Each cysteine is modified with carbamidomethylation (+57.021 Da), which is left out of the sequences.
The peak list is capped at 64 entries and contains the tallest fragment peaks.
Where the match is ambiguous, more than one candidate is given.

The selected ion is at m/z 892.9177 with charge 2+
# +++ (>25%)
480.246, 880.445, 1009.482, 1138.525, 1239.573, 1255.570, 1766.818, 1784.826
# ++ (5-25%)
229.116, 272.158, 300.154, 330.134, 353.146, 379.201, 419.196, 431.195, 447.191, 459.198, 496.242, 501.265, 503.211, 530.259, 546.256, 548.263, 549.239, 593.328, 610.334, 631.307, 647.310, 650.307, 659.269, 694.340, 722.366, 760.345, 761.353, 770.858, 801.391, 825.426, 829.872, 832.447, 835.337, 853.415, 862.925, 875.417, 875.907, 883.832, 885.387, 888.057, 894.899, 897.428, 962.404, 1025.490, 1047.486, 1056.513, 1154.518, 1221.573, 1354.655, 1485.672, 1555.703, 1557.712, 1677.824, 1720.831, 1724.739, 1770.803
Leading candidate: VEAM[Oxidation]VTEEGTEITMTK [99%]
Mods: oxidation on M4
Chemical formula: C73H125N17O30S2
Error: -0.6 ppm
Order not fixed by the main ion series: V1-E2, M14-K16
Interpreted peaks: b2 = 229.116 | a3 = 272.158 | b3 = 300.154 | y3 = 379.201 | a4 = 419.196 | b4 = 447.191 | y4 = 480.246 | y9-18^2+ = 496.242 | b5 = 546.256 | y5 = 593.328 | b6 = 647.310 | y6 = 722.366 | y8 = 880.445 | b9 = 962.404 | y9 = 1009.482 | y10 = 1138.525 | y11-18 = 1221.573 | y11 = 1239.573 | y13 = 1485.672 | p = 1784.826

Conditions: Digested with trypsin. Tandem mass spectra were obtained on timsTOF Pro.